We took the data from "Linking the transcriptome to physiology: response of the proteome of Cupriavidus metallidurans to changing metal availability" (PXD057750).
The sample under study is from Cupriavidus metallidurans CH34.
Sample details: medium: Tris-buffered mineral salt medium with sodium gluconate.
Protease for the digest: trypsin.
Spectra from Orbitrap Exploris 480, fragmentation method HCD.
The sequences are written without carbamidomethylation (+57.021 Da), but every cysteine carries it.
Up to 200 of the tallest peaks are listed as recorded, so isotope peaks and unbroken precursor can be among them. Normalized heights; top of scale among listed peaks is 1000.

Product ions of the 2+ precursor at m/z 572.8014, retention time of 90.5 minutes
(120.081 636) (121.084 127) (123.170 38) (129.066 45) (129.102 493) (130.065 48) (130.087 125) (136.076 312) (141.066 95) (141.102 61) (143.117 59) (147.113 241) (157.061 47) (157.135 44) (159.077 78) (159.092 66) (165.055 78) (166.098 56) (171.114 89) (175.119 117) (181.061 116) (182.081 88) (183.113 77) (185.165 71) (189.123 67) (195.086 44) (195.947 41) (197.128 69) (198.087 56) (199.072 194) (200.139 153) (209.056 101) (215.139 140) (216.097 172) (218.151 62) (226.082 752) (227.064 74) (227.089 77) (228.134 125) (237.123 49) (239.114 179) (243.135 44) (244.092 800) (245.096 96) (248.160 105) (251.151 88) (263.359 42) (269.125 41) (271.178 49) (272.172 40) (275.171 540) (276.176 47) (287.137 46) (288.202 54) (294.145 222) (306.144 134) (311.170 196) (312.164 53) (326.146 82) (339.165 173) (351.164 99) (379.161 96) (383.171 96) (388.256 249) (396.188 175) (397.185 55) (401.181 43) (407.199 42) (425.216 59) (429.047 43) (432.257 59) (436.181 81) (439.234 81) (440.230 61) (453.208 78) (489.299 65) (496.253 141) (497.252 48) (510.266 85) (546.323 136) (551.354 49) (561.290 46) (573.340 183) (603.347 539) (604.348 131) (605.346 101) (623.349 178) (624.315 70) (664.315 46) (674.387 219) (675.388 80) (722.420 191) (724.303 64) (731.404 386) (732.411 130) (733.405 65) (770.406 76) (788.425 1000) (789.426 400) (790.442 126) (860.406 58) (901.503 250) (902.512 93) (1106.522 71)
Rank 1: ENLGGAGGTIGAK
P(correct): 0.99
Calculated monoisotopic mass: 1143.5884 Da | Precursor error: -0.1 ppm | Cleavages seen: 11 of 12 | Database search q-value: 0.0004 | Source protein: Extra-cytoplasmic Solute Receptor (bug, Q1LS60) | Location: 68-80 | Species: Cupriavidus metallidurans | Termini: one end was not made by the enzyme
Peak assignments:
* 788.425 = y10
* 244.092 = b2
* 226.082 = b2-H2O
* 275.171 = y3
* 603.347 = y7
* 129.102 = y1-H2O
* 789.426 = y10 isotope
* 731.404 = y9
* 901.503 = y11
* 388.256 = y4
* 147.113 = y1
* 674.387 = y8
* 396.188 = b4-H2O
* 339.165 = b3-H2O
* 216.097 = a2
* 200.139 = y2-H2O
* 215.139 = internal TI
* 546.323 = y6
* 604.348 = y7 isotope
* 732.411 = y9 isotope
* 130.087 = y1-NH3
* 228.134 = internal NL
* 605.346 = y7 2nd isotope
* 245.096 = b2 isotope
* 141.066 = internal GT-H2O
* 902.512 = y11 isotope
* 171.114 = internal LG
* 675.388 = y8 isotope
* 159.077 = internal GT
* 453.208 = b5-H2O
* 770.406 = y10-H2O
* 227.064 = b2-NH3
* 197.128 = internal TI-H2O
* 489.299 = y5
* 218.151 = y2
* 143.117 = internal LG-CO
* 276.176 = y3 isotope
* 287.137 = internal AGGT
* 129.066 = internal GA